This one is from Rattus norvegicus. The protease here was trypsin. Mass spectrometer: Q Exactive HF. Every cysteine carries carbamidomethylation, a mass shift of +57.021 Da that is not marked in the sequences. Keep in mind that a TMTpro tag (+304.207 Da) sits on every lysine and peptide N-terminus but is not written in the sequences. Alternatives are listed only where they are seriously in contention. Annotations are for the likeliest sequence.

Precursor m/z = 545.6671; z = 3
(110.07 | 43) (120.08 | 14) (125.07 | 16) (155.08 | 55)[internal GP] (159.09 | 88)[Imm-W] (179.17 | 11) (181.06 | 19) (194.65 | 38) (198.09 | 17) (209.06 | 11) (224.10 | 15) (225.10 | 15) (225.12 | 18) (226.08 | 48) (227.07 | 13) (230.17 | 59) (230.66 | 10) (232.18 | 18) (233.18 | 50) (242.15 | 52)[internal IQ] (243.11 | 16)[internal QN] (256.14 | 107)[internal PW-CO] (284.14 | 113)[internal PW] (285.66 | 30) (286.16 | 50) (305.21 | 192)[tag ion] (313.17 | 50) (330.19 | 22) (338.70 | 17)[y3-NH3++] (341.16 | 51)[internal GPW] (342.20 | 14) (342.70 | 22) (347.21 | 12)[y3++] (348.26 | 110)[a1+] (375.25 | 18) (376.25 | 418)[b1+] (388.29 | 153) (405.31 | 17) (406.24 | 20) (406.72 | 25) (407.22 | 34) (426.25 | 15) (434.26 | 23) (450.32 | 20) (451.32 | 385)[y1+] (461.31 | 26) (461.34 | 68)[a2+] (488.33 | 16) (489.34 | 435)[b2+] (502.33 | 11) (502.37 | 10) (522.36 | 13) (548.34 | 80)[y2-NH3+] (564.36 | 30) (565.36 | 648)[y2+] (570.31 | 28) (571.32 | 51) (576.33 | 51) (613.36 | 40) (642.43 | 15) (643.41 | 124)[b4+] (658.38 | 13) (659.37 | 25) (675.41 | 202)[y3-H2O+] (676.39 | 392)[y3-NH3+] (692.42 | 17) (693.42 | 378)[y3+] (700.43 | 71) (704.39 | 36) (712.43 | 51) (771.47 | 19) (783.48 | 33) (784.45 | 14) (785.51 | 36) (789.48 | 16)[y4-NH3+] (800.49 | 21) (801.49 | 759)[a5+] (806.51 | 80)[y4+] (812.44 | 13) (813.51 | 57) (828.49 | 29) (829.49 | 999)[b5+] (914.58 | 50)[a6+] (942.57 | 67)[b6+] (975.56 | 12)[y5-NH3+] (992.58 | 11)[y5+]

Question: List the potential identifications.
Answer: AIGPWIQNK
Match probability: 0.99

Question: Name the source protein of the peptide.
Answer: Actinin alpha 2 (Actn2, A0A8I6ARF4), residues 722 to 730.

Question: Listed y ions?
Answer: y1, y2, y3, y4 and y5.